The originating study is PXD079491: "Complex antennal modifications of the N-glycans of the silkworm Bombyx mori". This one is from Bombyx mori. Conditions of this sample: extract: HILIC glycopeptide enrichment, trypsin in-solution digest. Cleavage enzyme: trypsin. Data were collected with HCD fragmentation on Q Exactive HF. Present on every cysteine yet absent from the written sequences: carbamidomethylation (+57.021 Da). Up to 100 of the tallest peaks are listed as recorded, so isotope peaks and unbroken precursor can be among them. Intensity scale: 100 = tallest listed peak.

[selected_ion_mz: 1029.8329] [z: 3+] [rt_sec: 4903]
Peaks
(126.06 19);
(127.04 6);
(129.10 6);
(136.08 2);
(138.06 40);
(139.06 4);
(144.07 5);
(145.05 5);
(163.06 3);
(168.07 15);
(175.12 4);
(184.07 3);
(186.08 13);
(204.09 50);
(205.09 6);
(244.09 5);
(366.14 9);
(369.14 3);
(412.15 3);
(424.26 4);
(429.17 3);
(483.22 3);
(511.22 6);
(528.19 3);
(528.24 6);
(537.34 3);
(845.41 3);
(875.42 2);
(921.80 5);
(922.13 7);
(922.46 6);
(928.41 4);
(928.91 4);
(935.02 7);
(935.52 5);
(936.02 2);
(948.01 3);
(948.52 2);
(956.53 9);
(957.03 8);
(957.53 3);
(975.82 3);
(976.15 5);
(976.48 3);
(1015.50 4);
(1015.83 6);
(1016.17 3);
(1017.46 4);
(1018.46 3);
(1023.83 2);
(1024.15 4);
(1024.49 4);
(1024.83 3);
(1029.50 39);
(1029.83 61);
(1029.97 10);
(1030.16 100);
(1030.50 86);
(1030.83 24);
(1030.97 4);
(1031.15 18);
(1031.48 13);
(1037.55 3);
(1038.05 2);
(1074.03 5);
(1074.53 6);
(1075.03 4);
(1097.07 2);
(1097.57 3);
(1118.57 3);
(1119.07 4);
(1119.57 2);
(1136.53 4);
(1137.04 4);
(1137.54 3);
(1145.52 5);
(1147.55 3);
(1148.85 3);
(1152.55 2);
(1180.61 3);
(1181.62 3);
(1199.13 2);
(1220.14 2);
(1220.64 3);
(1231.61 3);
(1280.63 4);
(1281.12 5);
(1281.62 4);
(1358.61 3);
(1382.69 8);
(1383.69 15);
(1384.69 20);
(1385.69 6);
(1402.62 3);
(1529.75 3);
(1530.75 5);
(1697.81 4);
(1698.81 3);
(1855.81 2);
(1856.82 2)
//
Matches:
* IASDSENVAMDEKPVVEQGAGDAATSNPER (fairly confident)
PTMs: none
Calculated monoisotopic mass: 3086.4099 Da
Intensity explained: 4%
Backbone bonds with an ion: 7 of 29
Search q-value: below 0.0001
Organism: Bombyx mori
Neutral mass: 3086.477 Da
Assignments: y1 (175.12) | y8 (845.41) | y10 (1017.46) | y10+i (1018.46) | y22^2 (1136.53) | y22^2+i (1137.04) | y22^2+2i (1137.54) | y12 (1145.52) | y14 (1402.62) | y17 (1697.81) | y17+i (1698.81)